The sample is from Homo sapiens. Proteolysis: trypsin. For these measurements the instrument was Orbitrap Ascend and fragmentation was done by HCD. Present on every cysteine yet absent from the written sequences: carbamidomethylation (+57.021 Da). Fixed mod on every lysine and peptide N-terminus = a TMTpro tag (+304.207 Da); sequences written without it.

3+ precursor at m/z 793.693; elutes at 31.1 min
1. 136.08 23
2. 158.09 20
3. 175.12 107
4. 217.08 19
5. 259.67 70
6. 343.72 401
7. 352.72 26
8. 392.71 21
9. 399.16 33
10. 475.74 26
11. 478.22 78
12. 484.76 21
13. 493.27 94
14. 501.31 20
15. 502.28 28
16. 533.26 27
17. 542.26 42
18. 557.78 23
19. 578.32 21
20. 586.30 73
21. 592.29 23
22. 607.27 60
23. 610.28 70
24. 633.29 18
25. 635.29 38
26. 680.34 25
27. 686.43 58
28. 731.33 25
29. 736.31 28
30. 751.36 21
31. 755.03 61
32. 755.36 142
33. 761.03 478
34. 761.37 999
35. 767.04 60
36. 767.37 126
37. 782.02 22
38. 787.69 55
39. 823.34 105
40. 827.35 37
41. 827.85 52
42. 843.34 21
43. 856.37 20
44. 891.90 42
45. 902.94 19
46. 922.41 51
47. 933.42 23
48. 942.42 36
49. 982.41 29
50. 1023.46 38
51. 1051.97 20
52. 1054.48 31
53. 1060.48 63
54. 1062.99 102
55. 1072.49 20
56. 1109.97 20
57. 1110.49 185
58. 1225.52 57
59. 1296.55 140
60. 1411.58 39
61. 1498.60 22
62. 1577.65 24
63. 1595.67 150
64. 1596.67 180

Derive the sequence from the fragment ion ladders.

A neutral mass of 2378.057 Da follows from the precursor at m/z 793.693 with charge 3+.

y ladder (C-terminus first), start = water + proton (19.018):
y1 175.12: +156.10 = R
y? 478.22: +303.10 = a gap, not read here
y? 607.27: +129.05 = E
y? 736.31: +129.04 = E
y? 823.34: +87.03 = S
y? 922.41: +99.07 = V
y? 1023.46: +101.05 = T
y? 1110.49: +87.03 = S
y? 1225.52: +115.03 = D
y? 1296.55: +71.03 = A
y? 1411.58: +115.03 = D
y? 1498.60: +87.02 = S
y? 1595.67: +97.07 = P
How far from the last y ion to MH+? 783.39 = a gap, not read here

Combined: <gap 783.39>PSDADSTVSEE<gap 303.10>R. These steps give only the mass of each gap.

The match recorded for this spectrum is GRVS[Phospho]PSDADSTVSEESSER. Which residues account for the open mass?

- [TMTpro]-GRVS[Phospho]: calculated 783.396, observed 783.39
- SSE: calculated 303.107, observed 303.10
The peptide's calculated mass is 2378.056 Da.

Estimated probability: 99%
Assigned peaks: 158.09 is y(1)-NH3 | 175.12 is y(1) | 217.08 is internal SE | 259.67 is b(2)²⁺ | 343.72 is b(4)-H3PO4²⁺ | 392.71 is b(4)²⁺ | 475.74 is b(6)-H2O²⁺ | 478.22 is y(4) | 493.27 is b(7)-H3PO4²⁺ | 501.31 is b(2)-NH3 | 533.26 is b(7)-H2O²⁺ | 542.26 is b(7)²⁺ | 586.30 is b(9)-H3PO4²⁺ | 607.27 is y(5) | 635.29 is b(9)²⁺ | 680.34 is b(11)-H3PO4²⁺ | 686.43 is b(4)-H3PO4 | 736.31 is y(6) | 761.03 is prec-H3PO4³⁺ | 761.37 is prec-H3PO4³⁺ M+1 | 767.37 is b(4)-NH3 | 787.69 is prec-H2O³⁺ | 823.34 is y(7) | 922.41 is y(8) | 942.42 is b(15)-H2O²⁺ | 1023.46 is y(9) | 1110.49 is y(10) | 1225.52 is y(11) | 1296.55 is y(12) | 1411.58 is y(13) | 1498.60 is y(14) | 1577.65 is y(15)-H2O | 1595.67 is y(15) | 1596.67 is y(15) M+1